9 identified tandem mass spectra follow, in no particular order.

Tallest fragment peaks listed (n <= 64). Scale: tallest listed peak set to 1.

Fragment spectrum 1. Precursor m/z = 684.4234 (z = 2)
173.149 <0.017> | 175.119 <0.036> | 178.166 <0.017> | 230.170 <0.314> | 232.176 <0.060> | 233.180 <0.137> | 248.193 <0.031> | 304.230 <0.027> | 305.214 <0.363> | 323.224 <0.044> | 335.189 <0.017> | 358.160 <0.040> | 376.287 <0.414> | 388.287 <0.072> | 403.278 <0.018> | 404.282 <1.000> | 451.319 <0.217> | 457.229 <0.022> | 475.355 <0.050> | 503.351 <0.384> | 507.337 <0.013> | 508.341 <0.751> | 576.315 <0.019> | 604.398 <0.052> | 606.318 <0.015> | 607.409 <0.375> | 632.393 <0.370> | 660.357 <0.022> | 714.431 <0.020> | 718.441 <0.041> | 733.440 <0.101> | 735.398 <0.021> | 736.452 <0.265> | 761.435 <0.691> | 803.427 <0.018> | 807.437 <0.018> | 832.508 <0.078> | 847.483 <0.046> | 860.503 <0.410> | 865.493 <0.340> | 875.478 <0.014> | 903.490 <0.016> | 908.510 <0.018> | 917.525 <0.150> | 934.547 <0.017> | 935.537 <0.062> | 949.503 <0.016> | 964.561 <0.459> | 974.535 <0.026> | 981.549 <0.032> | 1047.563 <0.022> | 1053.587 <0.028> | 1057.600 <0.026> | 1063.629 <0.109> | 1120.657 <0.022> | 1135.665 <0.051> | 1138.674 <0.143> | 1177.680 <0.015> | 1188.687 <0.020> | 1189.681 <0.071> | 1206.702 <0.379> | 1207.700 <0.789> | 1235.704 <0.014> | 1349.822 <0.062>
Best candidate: (+304.21)-VVEEVGK(+304.21) 99%
Peak labels:
173.149 <0.017> (?) | 175.119 <0.036> (?) | 178.166 <0.017> (?) | 230.170 <0.314> (?) | 232.176 <0.060> (?) | 233.180 <0.137> (?) | 248.193 <0.031> (?) | 304.230 <0.027> (?) | 305.214 <0.363> (tag ion) | 323.224 <0.044> (?) | 335.189 <0.017> (?) | 358.160 <0.040> (int(VEE)) | 376.287 <0.414> (a1) | 388.287 <0.072> (?) | 403.278 <0.018> (?) | 404.282 <1.000> (b1) | 451.319 <0.217> (y1) | 457.229 <0.022> (int(VEEV)) | 475.355 <0.050> (a2) | 503.351 <0.384> (b2) | 507.337 <0.013> (?) | 508.341 <0.751> (y2) | 576.315 <0.019> (?) | 604.398 <0.052> (a3) | 606.318 <0.015> (?) | 607.409 <0.375> (y3) | 632.393 <0.370> (b3) | 660.357 <0.022> (?) | 714.431 <0.020> (?) | 718.441 <0.041> (y4-H2O) | 733.440 <0.101> (a4) | 735.398 <0.021> (?) | 736.452 <0.265> (y4) | 761.435 <0.691> (b4) | 803.427 <0.018> (?) | 807.437 <0.018> (?) | 832.508 <0.078> (a5) | 847.483 <0.046> (y5-H2O) | 860.503 <0.410> (b5) | 865.493 <0.340> (y5) | 875.478 <0.014> (?) | 903.490 <0.016> (?) | 908.510 <0.018> (?) | 917.525 <0.150> (b6) | 934.547 <0.017> (?) | 935.537 <0.062> (?) | 949.503 <0.016> (?) | 964.561 <0.459> (y6) | 974.535 <0.026> (?) | 981.549 <0.032> (?) | 1047.563 <0.022> (?) | 1053.587 <0.028> (?) | 1057.600 <0.026> (?) | 1063.629 <0.109> (?) | 1120.657 <0.022> (?) | 1135.665 <0.051> (?) | 1138.674 <0.143> (?) | 1177.680 <0.015> (?) | 1188.687 <0.020> (?) | 1189.681 <0.071> (?) | 1206.702 <0.379> (?) | 1207.700 <0.789> (?) | 1235.704 <0.014> (?) | 1349.822 <0.062> (?)

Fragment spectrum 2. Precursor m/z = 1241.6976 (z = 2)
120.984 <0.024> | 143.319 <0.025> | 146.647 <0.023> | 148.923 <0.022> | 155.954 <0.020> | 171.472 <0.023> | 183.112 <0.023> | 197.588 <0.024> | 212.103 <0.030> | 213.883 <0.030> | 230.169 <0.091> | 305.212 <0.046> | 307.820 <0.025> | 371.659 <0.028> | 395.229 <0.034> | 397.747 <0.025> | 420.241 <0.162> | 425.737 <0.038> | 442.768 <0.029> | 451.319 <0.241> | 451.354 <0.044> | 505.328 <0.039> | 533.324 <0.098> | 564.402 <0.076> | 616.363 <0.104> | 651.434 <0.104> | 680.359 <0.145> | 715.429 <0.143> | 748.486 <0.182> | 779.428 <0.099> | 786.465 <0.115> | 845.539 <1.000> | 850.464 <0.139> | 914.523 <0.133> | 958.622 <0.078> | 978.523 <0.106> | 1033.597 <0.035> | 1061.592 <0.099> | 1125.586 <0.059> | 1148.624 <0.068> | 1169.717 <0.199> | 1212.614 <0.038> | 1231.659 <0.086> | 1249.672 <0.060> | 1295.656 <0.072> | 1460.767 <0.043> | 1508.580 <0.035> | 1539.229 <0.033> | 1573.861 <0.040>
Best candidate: (+304.21)-DLM(+15.99)VAQFSTPNLPPSLK(+304.21) 99%
Peak labels:
120.984 <0.024> (?) | 143.319 <0.025> (?) | 146.647 <0.023> (?) | 148.923 <0.022> (?) | 155.954 <0.020> (?) | 171.472 <0.023> (?) | 183.112 <0.023> (?) | 197.588 <0.024> (?) | 212.103 <0.030> (int(PN)) | 213.883 <0.030> (?) | 230.169 <0.091> (?) | 305.212 <0.046> (tag ion) | 307.820 <0.025> (?) | 371.659 <0.028> (?) | 395.229 <0.034> (int(LPPS)) | 397.747 <0.025> (?) | 420.241 <0.162> (b1) | 425.737 <0.038> (?) | 442.768 <0.029> (?) | 451.319 <0.241> (y1) | 451.354 <0.044> (?) | 505.328 <0.039> (a2) | 533.324 <0.098> (b2) | 564.402 <0.076> (y2) | 616.363 <0.104> (b3-CH4SO) | 651.434 <0.104> (y3) | 680.359 <0.145> (b3) | 715.429 <0.143> (b4-CH4SO) | 748.486 <0.182> (y4) | 779.428 <0.099> (b4) | 786.465 <0.115> (b5-CH4SO) | 845.539 <1.000> (y5) | 850.464 <0.139> (b5) | 914.523 <0.133> (b6-CH4SO) | 958.622 <0.078> (y6) | 978.523 <0.106> (b6) | 1033.597 <0.035> (?) | 1061.592 <0.099> (b7-CH4SO) | 1125.586 <0.059> (b7) | 1148.624 <0.068> (b8-CH4SO) | 1169.717 <0.199> (y8) | 1212.614 <0.038> (b8) | 1231.659 <0.086> (?) | 1249.672 <0.060> (b9-CH4SO) | 1295.656 <0.072> (b9-H2O) | 1460.767 <0.043> (b11-CH4SO) | 1508.580 <0.035> (?) | 1539.229 <0.033> (?) | 1573.861 <0.040> (?)

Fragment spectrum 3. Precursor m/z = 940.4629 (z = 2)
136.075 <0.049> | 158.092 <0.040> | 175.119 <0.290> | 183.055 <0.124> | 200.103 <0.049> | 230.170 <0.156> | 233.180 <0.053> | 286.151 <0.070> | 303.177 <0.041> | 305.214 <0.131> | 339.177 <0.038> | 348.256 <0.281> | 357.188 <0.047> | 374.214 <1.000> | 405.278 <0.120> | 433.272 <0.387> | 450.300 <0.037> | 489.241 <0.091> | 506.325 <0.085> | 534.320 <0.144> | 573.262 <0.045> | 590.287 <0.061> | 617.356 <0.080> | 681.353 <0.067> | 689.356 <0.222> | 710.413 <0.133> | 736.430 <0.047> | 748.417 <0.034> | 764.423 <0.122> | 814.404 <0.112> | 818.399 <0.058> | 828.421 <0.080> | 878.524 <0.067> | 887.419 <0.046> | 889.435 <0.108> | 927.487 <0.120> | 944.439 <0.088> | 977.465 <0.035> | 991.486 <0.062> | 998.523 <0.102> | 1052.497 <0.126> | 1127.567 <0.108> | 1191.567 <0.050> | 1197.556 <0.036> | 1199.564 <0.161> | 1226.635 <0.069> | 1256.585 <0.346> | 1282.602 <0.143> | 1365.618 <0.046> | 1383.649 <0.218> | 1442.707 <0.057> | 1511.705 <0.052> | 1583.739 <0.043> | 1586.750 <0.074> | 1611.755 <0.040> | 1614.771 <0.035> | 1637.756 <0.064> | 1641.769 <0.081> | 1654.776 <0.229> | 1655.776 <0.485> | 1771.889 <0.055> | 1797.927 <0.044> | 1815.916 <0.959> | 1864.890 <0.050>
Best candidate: (+304.21)-QTM(+15.99)FYAEVTDAQR 99%
Peak labels:
136.075 <0.049> (imm. Y) | 158.092 <0.040> (y1-NH3) | 175.119 <0.290> (y1) | 183.055 <0.124> (?) | 200.103 <0.049> (int(AQ)) | 230.170 <0.156> (?) | 233.180 <0.053> (?) | 286.151 <0.070> (y2-NH3) | 303.177 <0.041> (y2) | 305.214 <0.131> (tag ion) | 339.177 <0.038> (?) | 348.256 <0.281> (?) | 357.188 <0.047> (y3-NH3) | 374.214 <1.000> (y3) | 405.278 <0.120> (a1) | 433.272 <0.387> (b1) | 450.300 <0.037> (?) | 489.241 <0.091> (y4) | 506.325 <0.085> (a2) | 534.320 <0.144> (b2) | 573.262 <0.045> (y5-NH3) | 590.287 <0.061> (y5) | 617.356 <0.080> (b3-CH4SO) | 681.353 <0.067> (b3) | 689.356 <0.222> (y6) | 710.413 <0.133> (?) | 736.430 <0.047> (?) | 748.417 <0.034> (?) | 764.423 <0.122> (b4-CH4SO) | 814.404 <0.112> (?) | 818.399 <0.058> (y7) | 828.421 <0.080> (b4) | 878.524 <0.067> (?) | 887.419 <0.046> (?) | 889.435 <0.108> (y8) | 927.487 <0.120> (b5-CH4SO) | 944.439 <0.088> (?) | 977.465 <0.035> (?) | 991.486 <0.062> (b5) | 998.523 <0.102> (b6-CH4SO) | 1052.497 <0.126> (y9) | 1127.567 <0.108> (b7-CH4SO) | 1191.567 <0.050> (b7) | 1197.556 <0.036> (?) | 1199.564 <0.161> (y10) | 1226.635 <0.069> (b8-CH4SO) | 1256.585 <0.346> (?) | 1282.602 <0.143> (y11-CH4SO) | 1365.618 <0.046> (?) | 1383.649 <0.218> (y12-CH4SO) | 1442.707 <0.057> (b10-CH4SO) | 1511.705 <0.052> (?) | 1583.739 <0.043> (?) | 1586.750 <0.074> (?) | 1611.755 <0.040> (?) | 1614.771 <0.035> (?) | 1637.756 <0.064> (?) | 1641.769 <0.081> (?) | 1654.776 <0.229> (?) | 1655.776 <0.485> (?) | 1771.889 <0.055> (?) | 1797.927 <0.044> (?) | 1815.916 <0.959> (?) | 1864.890 <0.050> (?)

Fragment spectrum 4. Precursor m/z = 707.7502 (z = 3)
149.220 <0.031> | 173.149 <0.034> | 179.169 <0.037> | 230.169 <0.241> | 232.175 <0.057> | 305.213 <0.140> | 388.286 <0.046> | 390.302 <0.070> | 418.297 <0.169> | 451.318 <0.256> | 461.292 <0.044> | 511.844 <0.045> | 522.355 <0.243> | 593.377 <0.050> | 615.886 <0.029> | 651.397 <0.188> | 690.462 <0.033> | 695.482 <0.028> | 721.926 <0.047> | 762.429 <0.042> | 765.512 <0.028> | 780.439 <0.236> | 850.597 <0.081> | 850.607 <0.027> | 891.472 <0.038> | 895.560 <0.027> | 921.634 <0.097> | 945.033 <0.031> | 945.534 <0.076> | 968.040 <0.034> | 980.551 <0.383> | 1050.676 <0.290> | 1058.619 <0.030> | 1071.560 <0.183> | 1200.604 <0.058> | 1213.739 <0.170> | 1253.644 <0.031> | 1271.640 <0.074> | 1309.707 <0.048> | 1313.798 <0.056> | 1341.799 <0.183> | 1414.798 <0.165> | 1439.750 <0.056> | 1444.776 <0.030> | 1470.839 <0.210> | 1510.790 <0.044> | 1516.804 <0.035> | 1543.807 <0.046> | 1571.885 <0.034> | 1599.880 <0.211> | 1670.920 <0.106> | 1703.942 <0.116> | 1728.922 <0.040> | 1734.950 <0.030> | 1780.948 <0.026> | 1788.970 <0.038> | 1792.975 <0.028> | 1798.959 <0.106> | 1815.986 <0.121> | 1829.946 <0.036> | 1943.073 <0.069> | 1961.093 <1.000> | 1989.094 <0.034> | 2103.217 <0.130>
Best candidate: (+304.21)-LK(+304.21)AEYQEEAK(+304.21) 99%
Peak labels:
149.220 <0.031> (?) | 173.149 <0.034> (?) | 179.169 <0.037> (?) | 230.169 <0.241> (?) | 232.175 <0.057> (?) | 305.213 <0.140> (tag ion) | 388.286 <0.046> (?) | 390.302 <0.070> (a1) | 418.297 <0.169> (b1) | 451.318 <0.256> (y1) | 461.292 <0.044> (?) | 511.844 <0.045> (?) | 522.355 <0.243> (y2) | 593.377 <0.050> (?) | 615.886 <0.029> (?) | 651.397 <0.188> (y3) | 690.462 <0.033> (?) | 695.482 <0.028> (?) | 721.926 <0.047> (?) | 762.429 <0.042> (y4-H2O) | 765.512 <0.028> (?) | 780.439 <0.236> (y4) | 850.597 <0.081> (b2) | 850.607 <0.027> (?) | 891.472 <0.038> (y5-NH3) | 895.560 <0.027> (?) | 921.634 <0.097> (b3) | 945.033 <0.031> (?) | 945.534 <0.076> (?) | 968.040 <0.034> (?) | 980.551 <0.383> (?) | 1050.676 <0.290> (b4) | 1058.619 <0.030> (?) | 1071.560 <0.183> (y6) | 1200.604 <0.058> (y7) | 1213.739 <0.170> (b5) | 1253.644 <0.031> (?) | 1271.640 <0.074> (y8) | 1309.707 <0.048> (?) | 1313.798 <0.056> (a6) | 1341.799 <0.183> (b6) | 1414.798 <0.165> (?) | 1439.750 <0.056> (?) | 1444.776 <0.030> (?) | 1470.839 <0.210> (b7) | 1510.790 <0.044> (?) | 1516.804 <0.035> (?) | 1543.807 <0.046> (?) | 1571.885 <0.034> (a8) | 1599.880 <0.211> (b8) | 1670.920 <0.106> (b9) | 1703.942 <0.116> (y9) | 1728.922 <0.040> (?) | 1734.950 <0.030> (?) | 1780.948 <0.026> (?) | 1788.970 <0.038> (?) | 1792.975 <0.028> (?) | 1798.959 <0.106> (?) | 1815.986 <0.121> (?) | 1829.946 <0.036> (?) | 1943.073 <0.069> (?) | 1961.093 <1.000> (?) | 1989.094 <0.034> (?) | 2103.217 <0.130> (?)

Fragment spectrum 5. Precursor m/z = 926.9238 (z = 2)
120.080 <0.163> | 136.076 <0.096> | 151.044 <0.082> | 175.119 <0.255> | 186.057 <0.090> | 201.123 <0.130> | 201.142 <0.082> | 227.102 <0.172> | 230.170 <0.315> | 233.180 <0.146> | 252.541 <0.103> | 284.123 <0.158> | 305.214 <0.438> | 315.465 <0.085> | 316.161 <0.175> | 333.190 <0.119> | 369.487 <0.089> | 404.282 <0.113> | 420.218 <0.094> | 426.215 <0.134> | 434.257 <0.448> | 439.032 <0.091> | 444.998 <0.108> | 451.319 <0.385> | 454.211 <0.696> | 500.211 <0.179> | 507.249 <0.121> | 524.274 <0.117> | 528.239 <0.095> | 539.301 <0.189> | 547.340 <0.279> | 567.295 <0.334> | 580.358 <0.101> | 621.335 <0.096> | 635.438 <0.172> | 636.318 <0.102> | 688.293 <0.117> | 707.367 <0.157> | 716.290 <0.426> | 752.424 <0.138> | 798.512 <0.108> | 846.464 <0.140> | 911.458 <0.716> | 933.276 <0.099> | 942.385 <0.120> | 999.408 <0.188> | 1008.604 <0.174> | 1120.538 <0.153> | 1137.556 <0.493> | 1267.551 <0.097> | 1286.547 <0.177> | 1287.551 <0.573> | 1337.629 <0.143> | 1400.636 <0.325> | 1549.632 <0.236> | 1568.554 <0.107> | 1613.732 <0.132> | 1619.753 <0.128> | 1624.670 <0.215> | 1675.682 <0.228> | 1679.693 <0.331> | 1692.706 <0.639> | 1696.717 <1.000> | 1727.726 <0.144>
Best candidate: [+304.2071]-C[+45.9877]LC[+45.9877]PEGFSLSSTGR 90%
Peak labels:
120.080 <0.163> (imm. F) | 136.076 <0.096> (?) | 151.044 <0.082> (?) | 175.119 <0.255> (y1) | 186.057 <0.090> (?) | 201.123 <0.130> (?) | 201.142 <0.082> (?) | 227.102 <0.172> (?) | 230.170 <0.315> (?) | 233.180 <0.146> (?) | 252.541 <0.103> (?) | 284.123 <0.158> (int(PEG)) | 305.214 <0.438> (tag ion) | 315.465 <0.085> (?) | 316.161 <0.175> (y3-NH3) | 333.190 <0.119> (y3) | 369.487 <0.089> (?) | 404.282 <0.113> (?) | 420.218 <0.094> (y4) | 426.215 <0.134> (a1) | 434.257 <0.448> (?) | 439.032 <0.091> (?) | 444.998 <0.108> (?) | 451.319 <0.385> (?) | 454.211 <0.696> (b1) | 500.211 <0.179> (?) | 507.249 <0.121> (y5) | 524.274 <0.117> (?) | 528.239 <0.095> (?) | 539.301 <0.189> (a2) | 547.340 <0.279> (?) | 567.295 <0.334> (b2) | 580.358 <0.101> (?) | 621.335 <0.096> (?) | 635.438 <0.172> (?) | 636.318 <0.102> (?) | 688.293 <0.117> (a3) | 707.367 <0.157> (y7) | 716.290 <0.426> (b3) | 752.424 <0.138> (?) | 798.512 <0.108> (?) | 846.464 <0.140> (?) | 911.458 <0.716> (y9) | 933.276 <0.099> (?) | 942.385 <0.120> (b5) | 999.408 <0.188> (b6) | 1008.604 <0.174> (?) | 1120.538 <0.153> (?) | 1137.556 <0.493> (y11) | 1267.551 <0.097> (?) | 1286.547 <0.177> (y12) | 1287.551 <0.573> (?) | 1337.629 <0.143> (?) | 1400.636 <0.325> (?) | 1549.632 <0.236> (?) | 1568.554 <0.107> (?) | 1613.732 <0.132> (?) | 1619.753 <0.128> (?) | 1624.670 <0.215> (?) | 1675.682 <0.228> (?) | 1679.693 <0.331> (?) | 1692.706 <0.639> (?) | 1696.717 <1.000> (?) | 1727.726 <0.144> (?)

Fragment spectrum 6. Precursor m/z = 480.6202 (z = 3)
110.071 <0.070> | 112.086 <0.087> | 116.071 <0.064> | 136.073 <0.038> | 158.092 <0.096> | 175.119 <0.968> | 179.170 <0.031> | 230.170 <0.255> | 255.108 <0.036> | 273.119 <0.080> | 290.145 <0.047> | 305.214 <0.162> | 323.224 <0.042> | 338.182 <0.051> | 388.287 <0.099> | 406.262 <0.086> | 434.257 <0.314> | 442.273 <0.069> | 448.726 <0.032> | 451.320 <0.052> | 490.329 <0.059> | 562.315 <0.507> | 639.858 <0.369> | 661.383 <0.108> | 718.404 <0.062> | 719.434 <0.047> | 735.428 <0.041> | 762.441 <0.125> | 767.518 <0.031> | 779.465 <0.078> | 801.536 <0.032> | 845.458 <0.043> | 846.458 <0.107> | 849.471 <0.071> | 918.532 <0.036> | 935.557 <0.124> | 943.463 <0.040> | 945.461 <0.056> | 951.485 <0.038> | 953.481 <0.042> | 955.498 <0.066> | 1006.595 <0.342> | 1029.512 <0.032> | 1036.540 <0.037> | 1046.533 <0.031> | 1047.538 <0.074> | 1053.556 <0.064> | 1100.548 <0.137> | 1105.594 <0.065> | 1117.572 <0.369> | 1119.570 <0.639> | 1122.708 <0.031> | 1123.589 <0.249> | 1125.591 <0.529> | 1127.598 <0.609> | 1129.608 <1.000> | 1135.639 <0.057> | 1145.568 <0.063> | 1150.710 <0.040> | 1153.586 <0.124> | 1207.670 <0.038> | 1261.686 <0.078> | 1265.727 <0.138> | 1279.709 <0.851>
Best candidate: (+304.21)-EAGVGK(+304.21)DR 99%
Peak labels:
110.071 <0.070> (?) | 112.086 <0.087> (imm. R-NH3) | 116.071 <0.064> (?) | 136.073 <0.038> (?) | 158.092 <0.096> (y1-NH3) | 175.119 <0.968> (y1) | 179.170 <0.031> (?) | 230.170 <0.255> (?) | 255.108 <0.036> (?) | 273.119 <0.080> (y2-NH3) | 290.145 <0.047> (y2) | 305.214 <0.162> (tag ion) | 323.224 <0.042> (?) | 338.182 <0.051> (?) | 388.287 <0.099> (?) | 406.262 <0.086> (a1) | 434.257 <0.314> (b1) | 442.273 <0.069> (?) | 448.726 <0.032> (?) | 451.320 <0.052> (?) | 490.329 <0.059> (?) | 562.315 <0.507> (b3) | 639.858 <0.369> (?) | 661.383 <0.108> (b4) | 718.404 <0.062> (b5) | 719.434 <0.047> (?) | 735.428 <0.041> (?) | 762.441 <0.125> (y4-NH3) | 767.518 <0.031> (?) | 779.465 <0.078> (y4) | 801.536 <0.032> (?) | 845.458 <0.043> (?) | 846.458 <0.107> (?) | 849.471 <0.071> (?) | 918.532 <0.036> (y6-NH3) | 935.557 <0.124> (y6) | 943.463 <0.040> (?) | 945.461 <0.056> (?) | 951.485 <0.038> (?) | 953.481 <0.042> (?) | 955.498 <0.066> (?) | 1006.595 <0.342> (y7) | 1029.512 <0.032> (?) | 1036.540 <0.037> (?) | 1046.533 <0.031> (?) | 1047.538 <0.074> (?) | 1053.556 <0.064> (?) | 1100.548 <0.137> (?) | 1105.594 <0.065> (?) | 1117.572 <0.369> (?) | 1119.570 <0.639> (?) | 1122.708 <0.031> (a6) | 1123.589 <0.249> (?) | 1125.591 <0.529> (?) | 1127.598 <0.609> (?) | 1129.608 <1.000> (?) | 1135.639 <0.057> (?) | 1145.568 <0.063> (?) | 1150.710 <0.040> (b6) | 1153.586 <0.124> (?) | 1207.670 <0.038> (?) | 1261.686 <0.078> (?) | 1265.727 <0.138> (b7) | 1279.709 <0.851> (?)

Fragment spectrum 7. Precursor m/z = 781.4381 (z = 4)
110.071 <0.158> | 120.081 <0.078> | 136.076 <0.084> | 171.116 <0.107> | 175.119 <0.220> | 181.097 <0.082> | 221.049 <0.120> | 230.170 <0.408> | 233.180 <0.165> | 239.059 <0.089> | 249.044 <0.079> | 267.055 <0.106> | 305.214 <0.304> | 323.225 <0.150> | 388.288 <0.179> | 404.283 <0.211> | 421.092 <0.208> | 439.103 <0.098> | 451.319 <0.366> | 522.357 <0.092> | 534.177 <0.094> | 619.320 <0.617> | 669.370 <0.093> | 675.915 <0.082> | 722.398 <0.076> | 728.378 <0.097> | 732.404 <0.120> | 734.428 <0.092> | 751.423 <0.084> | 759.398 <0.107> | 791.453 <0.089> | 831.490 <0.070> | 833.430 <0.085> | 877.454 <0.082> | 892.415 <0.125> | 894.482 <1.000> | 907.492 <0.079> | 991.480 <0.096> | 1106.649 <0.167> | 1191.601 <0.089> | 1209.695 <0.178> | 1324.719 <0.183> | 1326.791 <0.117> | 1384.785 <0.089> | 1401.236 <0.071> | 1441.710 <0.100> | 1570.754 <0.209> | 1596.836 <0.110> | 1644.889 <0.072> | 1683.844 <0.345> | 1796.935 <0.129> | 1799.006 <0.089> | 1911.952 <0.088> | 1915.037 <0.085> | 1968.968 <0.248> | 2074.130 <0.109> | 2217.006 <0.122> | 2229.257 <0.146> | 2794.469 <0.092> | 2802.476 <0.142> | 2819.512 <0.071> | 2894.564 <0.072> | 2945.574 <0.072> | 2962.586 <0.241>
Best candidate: (+304.21)-VK(+304.21)EEDDSANSLK(+304.21)PGALFFSR 90%
Peak labels:
110.071 <0.158> (?) | 120.081 <0.078> (imm. F) | 136.076 <0.084> (?) | 171.116 <0.107> (?) | 175.119 <0.220> (y1) | 181.097 <0.082> (?) | 221.049 <0.120> (?) | 230.170 <0.408> (?) | 233.180 <0.165> (?) | 239.059 <0.089> (?) | 249.044 <0.079> (?) | 267.055 <0.106> (?) | 305.214 <0.304> (tag ion) | 323.225 <0.150> (?) | 388.288 <0.179> (?) | 404.283 <0.211> (b1) | 421.092 <0.208> (?) | 439.103 <0.098> (?) | 451.319 <0.366> (?) | 522.357 <0.092> (?) | 534.177 <0.094> (?) | 619.320 <0.617> (?) | 669.370 <0.093> (y5) | 675.915 <0.082> (?) | 722.398 <0.076> (y6-H2O) | 728.378 <0.097> (?) | 732.404 <0.120> (?) | 734.428 <0.092> (?) | 751.423 <0.084> (?) | 759.398 <0.107> (?) | 791.453 <0.089> (?) | 831.490 <0.070> (?) | 833.430 <0.085> (b10-H2O²⁺) | 877.454 <0.082> (y8-NH3) | 892.415 <0.125> (?) | 894.482 <1.000> (y8) | 907.492 <0.079> (?) | 991.480 <0.096> (?) | 1106.649 <0.167> (?) | 1191.601 <0.089> (?) | 1209.695 <0.178> (b5) | 1324.719 <0.183> (b6) | 1326.791 <0.117> (y9) | 1384.785 <0.089> (?) | 1401.236 <0.071> (?) | 1441.710 <0.100> (?) | 1570.754 <0.209> (?) | 1596.836 <0.110> (b9) | 1644.889 <0.072> (?) | 1683.844 <0.345> (?) | 1796.935 <0.129> (b11) | 1799.006 <0.089> (y14) | 1911.952 <0.088> (?) | 1915.037 <0.085> (?) | 1968.968 <0.248> (?) | 2074.130 <0.109> (?) | 2217.006 <0.122> (?) | 2229.257 <0.146> (b12) | 2794.469 <0.092> (?) | 2802.476 <0.142> (?) | 2819.512 <0.071> (?) | 2894.564 <0.072> (?) | 2945.574 <0.072> (?) | 2962.586 <0.241> (?)

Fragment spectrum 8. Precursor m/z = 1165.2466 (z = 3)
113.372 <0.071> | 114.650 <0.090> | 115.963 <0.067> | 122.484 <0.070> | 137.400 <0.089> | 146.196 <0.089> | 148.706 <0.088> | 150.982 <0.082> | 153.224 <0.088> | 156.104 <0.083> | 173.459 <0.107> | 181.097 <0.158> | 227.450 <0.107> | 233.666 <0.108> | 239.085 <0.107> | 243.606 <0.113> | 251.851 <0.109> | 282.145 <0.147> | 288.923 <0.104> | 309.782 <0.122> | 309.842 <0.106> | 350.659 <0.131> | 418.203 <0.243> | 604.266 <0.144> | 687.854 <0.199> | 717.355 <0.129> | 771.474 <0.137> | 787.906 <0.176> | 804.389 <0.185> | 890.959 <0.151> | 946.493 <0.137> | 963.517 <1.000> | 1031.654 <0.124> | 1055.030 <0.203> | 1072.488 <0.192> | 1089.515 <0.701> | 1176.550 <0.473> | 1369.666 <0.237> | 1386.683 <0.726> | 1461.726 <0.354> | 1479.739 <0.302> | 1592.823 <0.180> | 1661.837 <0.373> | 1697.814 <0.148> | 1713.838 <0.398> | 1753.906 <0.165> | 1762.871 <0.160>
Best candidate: (+304.21)-RSNSVDTGPSSSLSTPTEPLSPTSSLGEERN 90%
Peak labels:
113.372 <0.071> (?) | 114.650 <0.090> (?) | 115.963 <0.067> (?) | 122.484 <0.070> (?) | 137.400 <0.089> (?) | 146.196 <0.089> (?) | 148.706 <0.088> (?) | 150.982 <0.082> (?) | 153.224 <0.088> (?) | 156.104 <0.083> (?) | 173.459 <0.107> (?) | 181.097 <0.158> (?) | 227.450 <0.107> (?) | 233.666 <0.108> (?) | 239.085 <0.107> (?) | 243.606 <0.113> (?) | 251.851 <0.109> (?) | 282.145 <0.147> (?) | 288.923 <0.104> (?) | 309.782 <0.122> (?) | 309.842 <0.106> (?) | 350.659 <0.131> (?) | 418.203 <0.243> (y3) | 604.266 <0.144> (y5) | 687.854 <0.199> (b11-H2O²⁺) | 717.355 <0.129> (y6) | 771.474 <0.137> (?) | 787.906 <0.176> (b13-H2O²⁺) | 804.389 <0.185> (y7) | 890.959 <0.151> (b15²⁺) | 946.493 <0.137> (b6-NH3) | 963.517 <1.000> (b6) | 1031.654 <0.124> (?) | 1055.030 <0.203> (?) | 1072.488 <0.192> (y10-NH3) | 1089.515 <0.701> (y10) | 1176.550 <0.473> (y11) | 1369.666 <0.237> (y13-NH3) | 1386.683 <0.726> (y13) | 1461.726 <0.354> (b12-H2O) | 1479.739 <0.302> (b12) | 1592.823 <0.180> (b13) | 1661.837 <0.373> (b14-H2O) | 1697.814 <0.148> (?) | 1713.838 <0.398> (y16) | 1753.906 <0.165> (?) | 1762.871 <0.160> (b15-H2O)

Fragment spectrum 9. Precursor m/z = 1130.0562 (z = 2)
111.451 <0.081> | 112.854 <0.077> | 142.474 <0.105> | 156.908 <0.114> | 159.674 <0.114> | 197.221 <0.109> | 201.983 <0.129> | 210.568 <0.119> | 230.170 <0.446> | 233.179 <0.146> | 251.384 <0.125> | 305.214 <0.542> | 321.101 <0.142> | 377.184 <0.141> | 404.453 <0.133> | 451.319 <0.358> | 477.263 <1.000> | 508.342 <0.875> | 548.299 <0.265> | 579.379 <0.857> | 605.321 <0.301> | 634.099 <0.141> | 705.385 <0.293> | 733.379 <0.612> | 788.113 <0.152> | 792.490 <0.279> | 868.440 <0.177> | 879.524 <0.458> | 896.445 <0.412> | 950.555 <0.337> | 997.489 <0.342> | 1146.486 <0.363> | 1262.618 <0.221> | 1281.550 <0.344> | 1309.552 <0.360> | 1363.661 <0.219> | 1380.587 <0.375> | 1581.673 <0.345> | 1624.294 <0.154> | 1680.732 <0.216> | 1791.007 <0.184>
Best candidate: [+304.2071]-GDAGQYTC[+45.9877]YASNVAGK[+304.2071] 90%
Peak labels:
111.451 <0.081> (?) | 112.854 <0.077> (?) | 142.474 <0.105> (?) | 156.908 <0.114> (?) | 159.674 <0.114> (?) | 197.221 <0.109> (?) | 201.983 <0.129> (?) | 210.568 <0.119> (?) | 230.170 <0.446> (?) | 233.179 <0.146> (?) | 251.384 <0.125> (?) | 305.214 <0.542> (tag ion) | 321.101 <0.142> (?) | 377.184 <0.141> (?) | 404.453 <0.133> (?) | 451.319 <0.358> (y1) | 477.263 <1.000> (b2) | 508.342 <0.875> (y2) | 548.299 <0.265> (b3) | 579.379 <0.857> (y3) | 605.321 <0.301> (b4) | 634.099 <0.141> (?) | 705.385 <0.293> (a5) | 733.379 <0.612> (b5) | 788.113 <0.152> (?) | 792.490 <0.279> (y5) | 868.440 <0.177> (?) | 879.524 <0.458> (y6) | 896.445 <0.412> (b6) | 950.555 <0.337> (y7) | 997.489 <0.342> (b7) | 1146.486 <0.363> (b8) | 1262.618 <0.221> (y9) | 1281.550 <0.344> (a9) | 1309.552 <0.360> (b9) | 1363.661 <0.219> (y10) | 1380.587 <0.375> (b10) | 1581.673 <0.345> (b12) | 1624.294 <0.154> (?) | 1680.732 <0.216> (b13) | 1791.007 <0.184> (?)

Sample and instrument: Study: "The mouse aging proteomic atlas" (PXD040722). Sample organism: Mus musculus. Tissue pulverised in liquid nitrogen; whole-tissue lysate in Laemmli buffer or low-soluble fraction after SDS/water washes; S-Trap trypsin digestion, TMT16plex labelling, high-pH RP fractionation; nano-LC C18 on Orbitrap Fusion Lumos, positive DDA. Proteolytic enzyme: trypsin. Instrument | Orbitrap Fusion Lumos.